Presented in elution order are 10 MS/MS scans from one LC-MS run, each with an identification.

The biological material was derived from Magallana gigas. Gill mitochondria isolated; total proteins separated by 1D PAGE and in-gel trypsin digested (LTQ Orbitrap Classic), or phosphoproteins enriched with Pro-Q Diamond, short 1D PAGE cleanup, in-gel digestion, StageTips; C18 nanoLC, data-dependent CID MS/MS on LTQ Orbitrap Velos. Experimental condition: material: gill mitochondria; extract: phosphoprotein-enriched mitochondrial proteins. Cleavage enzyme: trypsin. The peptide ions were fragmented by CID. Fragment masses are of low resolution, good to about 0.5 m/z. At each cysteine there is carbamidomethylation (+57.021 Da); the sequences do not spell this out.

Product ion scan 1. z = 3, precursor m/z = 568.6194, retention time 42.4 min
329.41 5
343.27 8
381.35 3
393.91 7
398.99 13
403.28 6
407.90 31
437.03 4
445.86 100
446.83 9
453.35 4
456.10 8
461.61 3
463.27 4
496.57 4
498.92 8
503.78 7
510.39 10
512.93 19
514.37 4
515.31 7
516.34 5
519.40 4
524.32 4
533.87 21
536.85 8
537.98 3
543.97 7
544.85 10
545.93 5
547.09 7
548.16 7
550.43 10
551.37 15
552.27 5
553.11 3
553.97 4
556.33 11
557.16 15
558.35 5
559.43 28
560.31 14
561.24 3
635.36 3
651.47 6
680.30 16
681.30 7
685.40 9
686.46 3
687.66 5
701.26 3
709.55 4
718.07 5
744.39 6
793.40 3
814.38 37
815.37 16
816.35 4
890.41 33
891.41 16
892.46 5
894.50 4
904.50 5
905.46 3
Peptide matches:
#1 TREGQIEPINYNNR [0.90]
Bond coverage: 5 of 13
Peak annotations: 403.28 [y_3]; 407.90 [b_7++]; 445.86 [y_7++]; 456.10 [b_8++]; 510.39 [y_8++]; 512.93 [b_9++]; 680.30 [y_5]; 681.30 [y_5 isotope]; 685.40 [b_6]; 686.46 [b_6 isotope]; 793.40 [y_6]; 814.38 [b_7]; 815.37 [b_7 isotope]; 890.41 [y_7]; 891.41 [y_7 isotope]

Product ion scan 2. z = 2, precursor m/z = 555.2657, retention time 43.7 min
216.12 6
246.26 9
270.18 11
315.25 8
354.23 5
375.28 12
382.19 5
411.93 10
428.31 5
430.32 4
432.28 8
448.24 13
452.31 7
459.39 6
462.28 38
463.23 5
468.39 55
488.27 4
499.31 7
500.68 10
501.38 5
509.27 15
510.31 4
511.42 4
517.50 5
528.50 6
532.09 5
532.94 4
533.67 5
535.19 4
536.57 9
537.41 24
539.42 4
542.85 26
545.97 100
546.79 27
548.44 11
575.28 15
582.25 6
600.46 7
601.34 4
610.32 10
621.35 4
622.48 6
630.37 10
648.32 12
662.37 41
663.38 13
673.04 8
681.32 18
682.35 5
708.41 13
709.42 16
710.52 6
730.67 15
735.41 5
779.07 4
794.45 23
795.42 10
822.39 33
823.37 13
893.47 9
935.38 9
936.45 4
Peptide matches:
#1 SSLCSLSEAR [0.99]
Bond coverage: 7 of 9
Peak annotations: 246.26 [y_2]; 270.18 [b_3-H2O]; 375.28 [y_3]; 411.93 [y_7++]; 430.32 [b_4-H2O]; 448.24 [b_4]; 462.28 [y_4]; 463.23 [y_4 isotope]; 468.39 [y_8++]; 535.19 [b_5]; 545.97 [prec-H2O++]; 575.28 [y_5]; 630.37 [b_6-H2O]; 648.32 [b_6]; 662.37 [y_6]; 663.38 [y_6 isotope]; 735.41 [b_7]; 822.39 [y_7]; 823.37 [y_7 isotope]; 935.38 [b_9 or y_8]

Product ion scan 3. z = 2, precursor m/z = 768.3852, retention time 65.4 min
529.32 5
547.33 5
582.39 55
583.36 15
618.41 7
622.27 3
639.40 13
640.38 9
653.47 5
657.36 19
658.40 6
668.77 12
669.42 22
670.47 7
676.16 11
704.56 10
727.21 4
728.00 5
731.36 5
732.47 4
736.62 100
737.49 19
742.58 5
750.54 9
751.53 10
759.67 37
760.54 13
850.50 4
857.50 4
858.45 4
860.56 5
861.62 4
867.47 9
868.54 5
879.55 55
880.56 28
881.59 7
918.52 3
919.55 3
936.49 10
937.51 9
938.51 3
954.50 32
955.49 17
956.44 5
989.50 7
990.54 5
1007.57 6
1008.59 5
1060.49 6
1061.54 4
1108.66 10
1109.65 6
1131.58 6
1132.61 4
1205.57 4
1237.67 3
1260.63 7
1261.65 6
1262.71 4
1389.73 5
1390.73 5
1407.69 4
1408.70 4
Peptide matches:
#1 KM[Oxidation]EAAEEIATDLAK [0.90]
Bond coverage: 8 of 13
Peak annotations: 618.41 [y_6]; 676.16 [b_6]; 704.56 [y_13++]; 731.36 [y_7]; 759.67 [prec-H2O++]; 860.56 [y_8]; 918.52 [b_8]; 1060.49 [y_10]; 1061.54 [y_10 isotope]; 1131.58 [y_11]; 1132.61 [y_11 isotope]; 1205.57 [b_11]; 1260.63 [y_12]; 1261.65 [y_12 isotope]; 1407.69 [y_13]; 1408.70 [y_13 isotope]

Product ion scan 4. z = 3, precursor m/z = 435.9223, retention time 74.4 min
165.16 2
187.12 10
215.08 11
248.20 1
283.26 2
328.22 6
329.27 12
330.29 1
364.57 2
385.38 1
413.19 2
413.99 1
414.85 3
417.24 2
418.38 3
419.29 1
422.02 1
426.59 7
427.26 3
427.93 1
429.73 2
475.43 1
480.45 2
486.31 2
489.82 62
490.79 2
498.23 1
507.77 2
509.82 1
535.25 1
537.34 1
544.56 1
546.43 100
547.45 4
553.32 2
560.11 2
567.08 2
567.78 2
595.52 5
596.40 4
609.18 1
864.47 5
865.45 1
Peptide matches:
#1 DVLPKPDVIPGR [0.99]
Bond coverage: 5 of 11
Peak annotations: 187.12 [a_2]; 215.08 [b_2]; 328.22 [b_3]; 329.27 [y_3]; 480.45 [b_9-H2O++]; 546.43 [y_10++]; 553.32 [b_5]; 864.47 [b_8]; 865.45 [b_8 isotope]

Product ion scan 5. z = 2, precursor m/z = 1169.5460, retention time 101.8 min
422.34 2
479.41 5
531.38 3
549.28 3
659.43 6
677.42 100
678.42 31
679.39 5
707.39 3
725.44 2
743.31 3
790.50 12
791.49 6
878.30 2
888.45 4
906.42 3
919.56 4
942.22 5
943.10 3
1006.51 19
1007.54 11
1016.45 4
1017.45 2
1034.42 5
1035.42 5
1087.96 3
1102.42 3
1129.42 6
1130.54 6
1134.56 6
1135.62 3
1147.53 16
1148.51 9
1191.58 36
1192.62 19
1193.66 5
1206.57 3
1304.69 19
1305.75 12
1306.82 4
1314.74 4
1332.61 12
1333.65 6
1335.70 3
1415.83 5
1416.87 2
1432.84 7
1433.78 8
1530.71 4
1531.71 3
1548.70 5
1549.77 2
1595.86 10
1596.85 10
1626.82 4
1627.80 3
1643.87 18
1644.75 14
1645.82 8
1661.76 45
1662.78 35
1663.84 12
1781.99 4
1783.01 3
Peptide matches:
#1 YYETGEYQLGQSEIPTGFQK [0.99]
Bond coverage: 14 of 19
Peak annotations: 422.34 [y_3]; 479.41 [y_4]; 659.43 [y_6-H2O]; 677.42 [y_6]; 678.42 [y_6 isotope]; 725.44 [b_6-H2O]; 743.31 [b_6]; 790.50 [y_7]; 791.49 [y_7 isotope]; 878.30 [a_7]; 888.45 [b_7-H2O]; 906.42 [b_7]; 919.56 [y_8]; 942.22 [y_17++]; 1006.51 [y_9]; 1007.54 [y_9 isotope]; 1016.45 [b_8-H2O]; 1034.42 [b_8]; 1087.96 [y_19++]; 1129.42 [b_9-H2O]; 1130.54 [b_9-NH3]; 1134.56 [y_10]; 1135.62 [y_10 isotope]; 1147.53 [b_9]; 1148.51 [b_9 isotope]; 1191.58 [y_11]; 1192.62 [y_11 isotope]; 1304.69 [y_12]; 1305.75 [y_12 isotope]; 1314.74 [b_11-H2O]; 1332.61 [b_11]; 1333.65 [b_11 isotope]; 1415.83 [y_13-NH3]; 1416.87 [y_13-NH3 isotope]; 1432.84 [y_13]; 1433.78 [y_13 isotope]; 1530.71 [b_13-H2O]; 1548.70 [b_13]; 1549.77 [b_13 isotope]; 1595.86 [y_14]; 1596.85 [y_14 isotope]; 1643.87 [b_14-H2O]; 1661.76 [b_14]; 1662.78 [b_14 isotope]; 1781.99 [y_16]; 1783.01 [y_16 isotope]

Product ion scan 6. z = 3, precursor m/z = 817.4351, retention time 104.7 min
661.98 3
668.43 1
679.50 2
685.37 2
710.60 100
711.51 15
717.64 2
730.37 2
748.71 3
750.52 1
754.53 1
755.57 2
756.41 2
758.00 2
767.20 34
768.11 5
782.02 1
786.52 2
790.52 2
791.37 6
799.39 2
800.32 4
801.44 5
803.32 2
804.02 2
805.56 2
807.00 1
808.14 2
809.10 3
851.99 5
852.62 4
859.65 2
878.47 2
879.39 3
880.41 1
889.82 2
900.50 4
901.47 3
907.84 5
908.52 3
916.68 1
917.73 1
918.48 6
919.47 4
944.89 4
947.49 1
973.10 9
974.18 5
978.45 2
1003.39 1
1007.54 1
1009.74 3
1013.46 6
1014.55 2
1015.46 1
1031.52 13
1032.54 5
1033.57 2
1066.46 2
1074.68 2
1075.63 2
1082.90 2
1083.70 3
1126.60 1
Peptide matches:
#1 SVVFADEAVIPPPPTIVNKDEGR [0.90]
Bond coverage: 2 of 22
Peak annotations: 710.60 [y_13++ or b_14++]; 767.20 [y_14++]; 799.39 [y_7-H2O]; 851.99 [y_16++]; 918.48 [b_9]; 919.47 [b_9 isotope]; 1031.52 [y_9 or b_10]

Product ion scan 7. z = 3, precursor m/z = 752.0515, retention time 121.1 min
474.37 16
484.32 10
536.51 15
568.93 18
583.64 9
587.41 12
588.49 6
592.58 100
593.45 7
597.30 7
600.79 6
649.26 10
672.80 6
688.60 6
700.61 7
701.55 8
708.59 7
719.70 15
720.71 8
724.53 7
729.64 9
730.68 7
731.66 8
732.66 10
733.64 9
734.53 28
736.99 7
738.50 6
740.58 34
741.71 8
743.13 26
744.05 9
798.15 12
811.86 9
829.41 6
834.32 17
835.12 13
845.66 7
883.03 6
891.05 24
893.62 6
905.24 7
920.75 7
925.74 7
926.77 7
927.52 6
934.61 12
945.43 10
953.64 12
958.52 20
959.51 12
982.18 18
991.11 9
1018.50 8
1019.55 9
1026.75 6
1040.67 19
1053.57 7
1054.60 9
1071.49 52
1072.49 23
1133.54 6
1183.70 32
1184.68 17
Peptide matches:
#1 CLAASEDPNIPQEEIISIVR [0.90]
Bond coverage: 8 of 19
Peak annotations: 474.37 [y_4]; 536.51 [b_10++]; 587.41 [y_5]; 588.49 [y_5 isotope]; 592.58 [y_10++]; 649.26 [y_11++ or b_12++]; 700.61 [y_6]; 811.86 [y_14++]; 829.41 [y_7]; 834.32 [b_15++]; 891.05 [b_16++]; 934.61 [b_17++]; 958.52 [y_8 or b_9]; 982.18 [b_18-H2O++ or y_18-H2O++]; 991.11 [b_18++ or y_18++]; 1040.67 [b_19++]; 1053.57 [b_10-H2O]; 1071.49 [b_10]; 1072.49 [b_10 isotope]; 1183.70 [y_10]; 1184.68 [y_10 isotope]

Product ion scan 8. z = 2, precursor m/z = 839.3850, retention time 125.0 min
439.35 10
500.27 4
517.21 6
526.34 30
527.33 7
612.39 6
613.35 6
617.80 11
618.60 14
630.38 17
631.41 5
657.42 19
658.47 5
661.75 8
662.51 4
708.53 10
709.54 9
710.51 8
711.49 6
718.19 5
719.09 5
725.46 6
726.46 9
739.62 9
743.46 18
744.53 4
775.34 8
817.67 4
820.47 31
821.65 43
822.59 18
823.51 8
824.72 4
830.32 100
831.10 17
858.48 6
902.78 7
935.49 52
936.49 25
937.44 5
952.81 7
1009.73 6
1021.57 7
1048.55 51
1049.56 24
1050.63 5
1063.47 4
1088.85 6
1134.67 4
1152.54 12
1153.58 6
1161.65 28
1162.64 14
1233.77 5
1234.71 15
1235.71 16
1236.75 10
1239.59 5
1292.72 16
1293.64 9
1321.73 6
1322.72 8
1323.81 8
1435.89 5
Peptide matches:
#1 AEGQMLLDYMSTYR [0.99]
Bond coverage: 9 of 13
Peak annotations: 439.35 [y_3]; 500.27 [b_5-NH3]; 517.21 [b_5]; 526.34 [y_4]; 527.33 [y_4 isotope]; 612.39 [b_6-H2O]; 613.35 [b_6-NH3]; 630.38 [b_6]; 631.41 [b_6 isotope]; 657.42 [y_5]; 658.47 [y_5 isotope]; 725.46 [b_7-H2O]; 726.46 [b_7-NH3]; 739.62 [y_12++]; 743.46 [b_7]; 744.53 [b_7 isotope]; 820.47 [y_6]; 830.32 [prec-H2O++]; 858.48 [b_8]; 935.49 [y_7]; 936.49 [y_7 isotope]; 1021.57 [b_9]; 1048.55 [y_8]; 1049.56 [y_8 isotope]; 1134.67 [b_10-H2O]; 1152.54 [b_10]; 1153.58 [b_10 isotope]; 1161.65 [y_9]; 1162.64 [y_9 isotope]; 1239.59 [b_11]; 1292.72 [y_10]; 1293.64 [y_10 isotope]; 1322.72 [b_12-H2O]

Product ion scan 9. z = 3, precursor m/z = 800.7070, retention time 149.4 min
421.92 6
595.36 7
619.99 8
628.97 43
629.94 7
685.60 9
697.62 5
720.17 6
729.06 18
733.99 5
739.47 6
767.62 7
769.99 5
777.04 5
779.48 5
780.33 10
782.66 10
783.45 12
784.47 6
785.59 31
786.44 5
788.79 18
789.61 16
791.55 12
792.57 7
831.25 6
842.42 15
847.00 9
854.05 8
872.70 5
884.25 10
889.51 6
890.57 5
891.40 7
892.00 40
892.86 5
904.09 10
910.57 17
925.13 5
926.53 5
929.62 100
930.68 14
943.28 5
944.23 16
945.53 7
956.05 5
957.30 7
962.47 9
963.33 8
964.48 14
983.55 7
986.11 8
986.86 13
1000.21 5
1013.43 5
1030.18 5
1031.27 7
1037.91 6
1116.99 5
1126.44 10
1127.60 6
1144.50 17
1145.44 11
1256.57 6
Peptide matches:
#1 SDGSAYSYISLPTTDPFYLM[Oxidation]R [0.90]
Bond coverage: 7 of 20
Peak annotations: 628.97 [y_10++]; 685.60 [y_11++]; 729.06 [y_12++]; 780.33 [b_15++]; 785.59 [y_13++]; 831.25 [b_8]; 842.42 [y_6]; 910.57 [y_15++]; 944.23 [b_9]; 957.30 [y_7]; 1013.43 [b_10-H2O]; 1126.44 [b_11-H2O]; 1127.60 [b_11-H2O isotope]; 1144.50 [b_11]; 1145.44 [b_11 isotope]; 1256.57 [y_10]

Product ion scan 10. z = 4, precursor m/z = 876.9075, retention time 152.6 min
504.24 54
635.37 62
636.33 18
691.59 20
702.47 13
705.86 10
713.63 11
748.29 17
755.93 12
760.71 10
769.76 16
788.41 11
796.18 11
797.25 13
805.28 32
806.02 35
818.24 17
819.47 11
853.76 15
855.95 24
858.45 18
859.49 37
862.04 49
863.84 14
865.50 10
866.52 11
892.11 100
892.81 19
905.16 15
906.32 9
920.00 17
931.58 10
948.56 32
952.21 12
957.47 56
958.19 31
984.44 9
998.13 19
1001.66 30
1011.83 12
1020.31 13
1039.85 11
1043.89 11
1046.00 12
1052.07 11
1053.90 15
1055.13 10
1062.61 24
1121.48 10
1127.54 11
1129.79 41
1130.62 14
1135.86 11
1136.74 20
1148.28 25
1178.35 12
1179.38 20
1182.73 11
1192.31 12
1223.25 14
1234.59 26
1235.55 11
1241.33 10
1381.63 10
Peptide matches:
#1 VPAFESASGDCLFESNAIAQYVSNAQLMGANSR [0.90]
Bond coverage: 13 of 32
Peak annotations: 504.24 [y_5]; 635.37 [y_6]; 636.33 [y_6 isotope]; 702.47 [b_7]; 705.86 [y_13++]; 748.29 [y_7]; 805.28 [y_15++]; 858.45 [y_8-H2O]; 862.04 [y_16++]; 892.11 [b_17++]; 948.56 [b_18++]; 998.13 [y_19++]; 1062.61 [y_20++]; 1121.48 [b_11]; 1129.79 [b_21++]; 1179.38 [b_22++]; 1234.59 [b_12]; 1235.55 [b_12 isotope]; 1381.63 [b_13]